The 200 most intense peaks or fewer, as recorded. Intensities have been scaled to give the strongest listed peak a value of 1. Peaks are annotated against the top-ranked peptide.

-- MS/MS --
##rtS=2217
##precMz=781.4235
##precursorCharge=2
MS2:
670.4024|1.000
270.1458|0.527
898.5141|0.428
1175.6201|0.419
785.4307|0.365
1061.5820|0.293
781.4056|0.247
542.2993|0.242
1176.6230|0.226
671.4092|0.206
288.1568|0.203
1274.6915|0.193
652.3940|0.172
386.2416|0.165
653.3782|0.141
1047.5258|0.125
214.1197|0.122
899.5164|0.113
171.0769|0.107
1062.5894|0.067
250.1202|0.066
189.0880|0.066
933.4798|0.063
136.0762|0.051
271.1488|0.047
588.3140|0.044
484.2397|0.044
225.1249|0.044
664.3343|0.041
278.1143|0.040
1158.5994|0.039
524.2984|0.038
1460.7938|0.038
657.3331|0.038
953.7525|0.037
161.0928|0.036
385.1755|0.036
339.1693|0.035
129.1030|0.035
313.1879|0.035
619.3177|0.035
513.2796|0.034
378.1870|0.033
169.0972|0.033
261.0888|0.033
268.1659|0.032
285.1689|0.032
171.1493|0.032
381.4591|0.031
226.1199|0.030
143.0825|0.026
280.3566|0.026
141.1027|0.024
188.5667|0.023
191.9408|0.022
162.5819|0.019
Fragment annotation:
- 386.2416: y4
- 670.4024: y6
- 785.4307: y7
- 898.5141: y8
- 1061.5820: y9
- 1175.6201: y10
- 588.3140: y10²⁺
- 1274.6915: y11
- 1460.7938: y13
- 189.0880: b2
- 288.1568: b3
- 664.3343: b6
- 129.1030: y1-H2O
- 653.3782: y6-NH3
- 171.0769: b2-H2O
- 270.1458: b3-H2O
- 484.2397: b5-NH3
- 1158.5994: b10-H2O
- 161.0928: a2
- 141.1027: PA-CO internal
- 143.0825: AA internal
- 169.0972: PA internal
- 214.1197: VN internal
- 250.1202: NY-CO internal
- 278.1143: NY internal
- 285.1689: QR internal
- 313.1879: VVN internal
- 513.2796: IDQR internal
- 136.0762: imm(Y)
- 271.1488: b3-H2O isotope
- 671.4092: y6 isotope
- 899.5164: y8 isotope
- 1062.5894: y9 isotope
- 1176.6230: y10 isotope
Suggested sequence: TSVVNYIDQRPAAK
P(correct): 99%
Alternatives: none close
Precursor error: +4.1 ppm; Bonds covered: 9 of 13; Source protein: Proton-activated chloride channel (PACC1, Q9H813); Position in protein: 262-275; Measured neutral mass: 1560.832 Da

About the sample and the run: The sample material stems from Homo sapiens. Frag. method: HCD.